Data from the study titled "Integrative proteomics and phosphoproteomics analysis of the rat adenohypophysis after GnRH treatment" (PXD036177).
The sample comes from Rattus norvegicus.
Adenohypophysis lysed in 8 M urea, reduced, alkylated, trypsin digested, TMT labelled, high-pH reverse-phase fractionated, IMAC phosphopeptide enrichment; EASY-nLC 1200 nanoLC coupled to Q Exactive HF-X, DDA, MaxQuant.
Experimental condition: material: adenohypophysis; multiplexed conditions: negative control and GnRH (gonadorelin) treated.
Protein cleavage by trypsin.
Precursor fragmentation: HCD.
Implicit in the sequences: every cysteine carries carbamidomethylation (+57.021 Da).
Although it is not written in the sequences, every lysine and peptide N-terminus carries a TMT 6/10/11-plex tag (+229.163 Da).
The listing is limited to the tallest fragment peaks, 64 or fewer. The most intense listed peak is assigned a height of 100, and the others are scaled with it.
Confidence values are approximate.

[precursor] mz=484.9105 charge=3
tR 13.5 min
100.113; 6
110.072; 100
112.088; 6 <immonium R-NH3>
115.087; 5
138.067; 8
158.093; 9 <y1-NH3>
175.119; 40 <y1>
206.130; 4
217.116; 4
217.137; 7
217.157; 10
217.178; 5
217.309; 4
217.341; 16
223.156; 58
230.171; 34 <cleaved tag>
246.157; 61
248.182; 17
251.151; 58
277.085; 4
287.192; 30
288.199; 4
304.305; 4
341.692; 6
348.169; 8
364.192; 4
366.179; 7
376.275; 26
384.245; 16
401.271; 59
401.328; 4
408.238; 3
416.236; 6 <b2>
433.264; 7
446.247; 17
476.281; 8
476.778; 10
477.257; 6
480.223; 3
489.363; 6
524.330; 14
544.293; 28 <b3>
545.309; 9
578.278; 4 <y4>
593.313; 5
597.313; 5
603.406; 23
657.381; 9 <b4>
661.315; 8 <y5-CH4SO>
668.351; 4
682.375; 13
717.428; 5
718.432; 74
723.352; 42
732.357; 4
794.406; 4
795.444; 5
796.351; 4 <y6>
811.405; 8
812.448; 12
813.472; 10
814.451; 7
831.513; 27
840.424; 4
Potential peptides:
- DAQIAM[+15.9949]M[+15.9949]QQR (90%)
Calculated monoisotopic mass: 1451.7064 Da | Intensity explained: 14% | Bonds covered: 5 of 9 | Protein match: Nuclear mitotic apparatus protein 1 (Numa1, F1LW91)